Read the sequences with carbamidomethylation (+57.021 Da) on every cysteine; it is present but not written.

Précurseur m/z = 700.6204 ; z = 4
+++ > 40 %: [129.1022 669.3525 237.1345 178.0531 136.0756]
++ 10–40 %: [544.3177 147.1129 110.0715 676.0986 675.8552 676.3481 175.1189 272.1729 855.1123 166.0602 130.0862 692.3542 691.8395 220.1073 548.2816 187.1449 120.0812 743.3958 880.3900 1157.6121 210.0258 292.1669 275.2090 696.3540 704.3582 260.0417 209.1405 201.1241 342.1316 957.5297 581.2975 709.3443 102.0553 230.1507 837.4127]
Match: VHLDKAQQNNVEHKVETFSGVYKK as its M+1 isotope [50%]
Fragment matches: 129.10 (y1-H2O), 237.13 (b2), 136.08 (imm(Y)), 147.11 (y1), 110.07 (imm(H)), 130.09 (y1-NH3), 120.08 (imm(F)), 1157.61 (y10), 275.21 (y2), 209.14 (a2), 102.06 (imm(E))

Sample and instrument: The sample is from Homo sapiens. Sample conditions: strain: primary erythroid progenitor (CFU-E) cells; material: whole cell lysate; clinical group: healthy donor; treatment: unstimulated, growth factor deprived; method: label-free LC-MS/MS, Q Exactive. For digestion, trypsin was used. MS2 fragmentation method: HCD.